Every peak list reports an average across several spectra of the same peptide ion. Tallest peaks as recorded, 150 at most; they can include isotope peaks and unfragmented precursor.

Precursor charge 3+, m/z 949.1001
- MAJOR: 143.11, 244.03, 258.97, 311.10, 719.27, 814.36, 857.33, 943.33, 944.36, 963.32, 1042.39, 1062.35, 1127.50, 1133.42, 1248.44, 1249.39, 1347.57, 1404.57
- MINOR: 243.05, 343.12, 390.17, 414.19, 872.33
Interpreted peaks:
- 390.17: y3
- 719.27: y6
- 963.32: y8
- 1062.35: y9
- 1133.42: y10
- 1248.44: y11
- 1347.57: y12
- 1404.57: y13
- 143.11: b2
- 343.12: b8²⁺
- 814.36: b9
- 1042.39: b11
- 857.33: b18²⁺
- 243.05: y2-H2O
- 244.03: y2-NH3
- 1249.39: y11 isotope
Leading candidate: AAAAAAEEEEVQLGTGVDAVDEEEAENK
P(correct): 0.90
Modifications: none | Formula: C116H185N31O52 | Order not fixed by the main ion series: A3-E8, E10-V11, Q12-T15, D21-E22, E23-A25, E26-K28

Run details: The material is from Zea mays. Acquired with HCD fragmentation. Fragment tolerance: 0.5 m/z.